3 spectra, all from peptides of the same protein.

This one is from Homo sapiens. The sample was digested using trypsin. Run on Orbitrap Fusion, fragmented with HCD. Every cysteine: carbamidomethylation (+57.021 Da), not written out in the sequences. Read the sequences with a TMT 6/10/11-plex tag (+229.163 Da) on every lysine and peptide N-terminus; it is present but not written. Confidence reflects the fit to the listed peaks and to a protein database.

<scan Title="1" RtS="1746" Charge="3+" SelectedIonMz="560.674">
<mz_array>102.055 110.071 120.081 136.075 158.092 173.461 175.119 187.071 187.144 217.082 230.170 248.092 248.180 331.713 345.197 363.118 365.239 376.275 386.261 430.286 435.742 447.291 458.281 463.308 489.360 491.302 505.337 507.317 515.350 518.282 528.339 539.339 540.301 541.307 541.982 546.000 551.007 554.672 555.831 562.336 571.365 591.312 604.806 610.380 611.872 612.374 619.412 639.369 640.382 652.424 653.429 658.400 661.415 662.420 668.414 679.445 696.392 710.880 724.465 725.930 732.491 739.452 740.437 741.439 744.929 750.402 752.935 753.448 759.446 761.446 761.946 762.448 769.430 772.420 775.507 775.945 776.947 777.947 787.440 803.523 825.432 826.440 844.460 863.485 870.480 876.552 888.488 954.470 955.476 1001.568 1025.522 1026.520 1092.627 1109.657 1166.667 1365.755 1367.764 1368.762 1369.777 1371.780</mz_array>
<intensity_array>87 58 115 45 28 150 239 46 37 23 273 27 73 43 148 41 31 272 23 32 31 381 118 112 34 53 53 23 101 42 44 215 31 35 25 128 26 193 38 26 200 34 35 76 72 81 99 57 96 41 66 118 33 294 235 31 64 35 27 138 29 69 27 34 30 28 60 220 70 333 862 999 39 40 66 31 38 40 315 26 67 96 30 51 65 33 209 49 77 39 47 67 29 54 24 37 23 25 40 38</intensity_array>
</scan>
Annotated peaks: 175.119 is y1 +R | 679.445 is y3 +FK | 447.291 is y5²⁺ +TI | 1109.657 is y7 +SE | 611.872 is y8²⁺ +L | 668.414 is y9²⁺ +L | 345.197 is b1 +N(+0.98) | 458.281 is b2 +L | 571.365 is b3 +L | 658.400 is b4 +S | 787.440 is b5 +E | 888.488 is b6 +T | 1001.568 is b7 +I | 753.448 is b9²⁺ +FK | 158.092 is y1-NH3 | 515.350 is y2-NH3 | 662.420 is y3-NH3 | 331.713 is y3-NH3²⁺ | 775.507 is y4-NH3 | 876.552 is y5-NH3 | 1092.627 is y7-NH3 | 640.382 is b4-H2O | 769.430 is b5-H2O | 870.480 is b6-H2O | 430.286 is a2 | 759.446 is a5 | 554.672 is precursor-H2O³⁺ | 102.055 is imm. E | 120.081 is imm. F | 230.170 is cleaved tag | 612.374 is y8²⁺+i
Candidate: N(+0.98)LLSETIFKR
ID confidence: very strong, 99%

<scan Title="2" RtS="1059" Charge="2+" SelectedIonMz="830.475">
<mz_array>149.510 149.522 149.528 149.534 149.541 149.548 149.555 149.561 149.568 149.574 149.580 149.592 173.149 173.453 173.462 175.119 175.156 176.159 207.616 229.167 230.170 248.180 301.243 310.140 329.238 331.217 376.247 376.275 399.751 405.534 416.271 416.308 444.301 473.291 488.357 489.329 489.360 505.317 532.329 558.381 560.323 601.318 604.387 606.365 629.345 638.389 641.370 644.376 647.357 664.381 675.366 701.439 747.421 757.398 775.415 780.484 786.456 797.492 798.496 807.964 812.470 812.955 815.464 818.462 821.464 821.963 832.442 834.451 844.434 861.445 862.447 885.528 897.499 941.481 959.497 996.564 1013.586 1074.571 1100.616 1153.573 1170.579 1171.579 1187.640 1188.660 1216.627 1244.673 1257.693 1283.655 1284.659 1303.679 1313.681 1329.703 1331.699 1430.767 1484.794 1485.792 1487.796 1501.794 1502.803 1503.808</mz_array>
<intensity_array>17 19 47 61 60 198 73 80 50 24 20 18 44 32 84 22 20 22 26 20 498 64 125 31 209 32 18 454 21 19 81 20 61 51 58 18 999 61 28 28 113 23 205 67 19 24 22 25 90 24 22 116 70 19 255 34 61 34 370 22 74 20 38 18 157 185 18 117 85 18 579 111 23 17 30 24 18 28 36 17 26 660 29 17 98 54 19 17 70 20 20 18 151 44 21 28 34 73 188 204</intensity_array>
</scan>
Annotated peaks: 376.275 is y1 +K | 489.360 is y2 +L | 604.387 is y3 +N(+0.98) | 701.439 is y4 +P | 798.496 is y5 +P | 885.528 is y6 +S | 1013.586 is y7 +Q | 1100.616 is y8 +S | 1187.640 is y9 +S | 1244.673 is y10 +G | 1331.699 is y11 +S | 329.238 is b1 +V | 416.271 is b2 +S | 473.291 is b3 +G | 560.323 is b4 +S | 647.357 is b5 +S | 775.415 is b6 +Q | 862.447 is b7 +S | 959.497 is b8 +P | 1171.579 is b10 +PN(+0.98) | 1284.659 is b11 +L | 996.564 is y7-NH3 | 1313.681 is y11-H2O | 629.345 is b5-H2O | 757.398 is b6-H2O | 844.434 is b7-H2O | 941.481 is b8-H2O | 1153.573 is b10-H2O | 301.243 is a1 | 532.329 is a4 | 747.421 is a6 | 834.451 is a7 | 821.464 is precursor-H2O²⁺ | 821.963 is precursor-NH3²⁺ | 310.140 is internal-PPN(+0.98) | 230.170 is cleaved tag
Candidate: VSGSSQSPPN(+0.98)LK
ID confidence: very strong, 99%

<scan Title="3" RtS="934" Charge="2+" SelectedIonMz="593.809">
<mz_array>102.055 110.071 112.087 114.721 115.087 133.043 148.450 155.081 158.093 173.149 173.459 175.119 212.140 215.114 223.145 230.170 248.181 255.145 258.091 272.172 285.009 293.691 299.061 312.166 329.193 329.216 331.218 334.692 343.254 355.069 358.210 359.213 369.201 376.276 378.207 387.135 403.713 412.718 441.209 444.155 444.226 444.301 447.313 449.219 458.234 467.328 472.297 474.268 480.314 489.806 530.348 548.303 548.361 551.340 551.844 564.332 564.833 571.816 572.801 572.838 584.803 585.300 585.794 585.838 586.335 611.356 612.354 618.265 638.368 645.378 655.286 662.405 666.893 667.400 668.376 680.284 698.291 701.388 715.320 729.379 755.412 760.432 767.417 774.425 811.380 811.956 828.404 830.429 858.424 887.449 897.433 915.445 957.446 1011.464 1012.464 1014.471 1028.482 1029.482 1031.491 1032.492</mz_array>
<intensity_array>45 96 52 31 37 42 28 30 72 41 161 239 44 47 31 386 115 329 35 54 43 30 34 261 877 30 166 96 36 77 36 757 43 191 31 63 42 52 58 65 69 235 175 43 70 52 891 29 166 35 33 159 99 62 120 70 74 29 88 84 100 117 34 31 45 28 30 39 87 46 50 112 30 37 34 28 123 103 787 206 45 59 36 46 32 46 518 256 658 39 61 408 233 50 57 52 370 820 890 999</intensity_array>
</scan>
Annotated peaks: 175.119 is y1 +R | 272.172 is y2 +P | 329.193 is y3 +G | 458.234 is y4 +Q(+0.98) | 618.265 is y5 +C | 715.320 is y6 +P | 828.404 is y7 +I | 359.213 is b1 +E | 472.297 is b2 +I | 729.379 is b4 +PC | 858.424 is b5 +Q(+0.98) | 915.445 is b6 +G | 158.093 is y1-NH3 | 255.145 is y2-NH3 | 312.166 is y3-NH3 | 441.209 is y4-NH3 | 698.291 is y6-NH3 | 811.380 is y7-NH3 | 551.340 is b3-H2O | 897.433 is b6-H2O | 331.218 is a1 | 444.301 is a2 | 701.388 is a4 | 830.429 is a5 | 887.449 is a6 | 584.803 is precursor-H2O²⁺ | 585.300 is precursor-NH3²⁺ | 155.081 is internal-GP | 258.091 is internal-PC | 387.135 is internal-PCQ(+0.98) | 444.155 is internal-PCQ(+0.98)G | 102.055 is imm. E | 112.087 is imm. R-NH3 | 133.043 is imm. C(cam) | 230.170 is cleaved tag
Candidate: EIPCQ(+0.98)GPR
ID confidence: very strong, 99%

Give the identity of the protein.
A-kinase anchor protein 3 (AKAP3, O75969).

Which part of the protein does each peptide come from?
EIPCQGPR (105-112), VSGSSQSPPNLK (202-213), NLLSETIFKR (600-609).

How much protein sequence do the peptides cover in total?
30 of 853 residues covered (4%).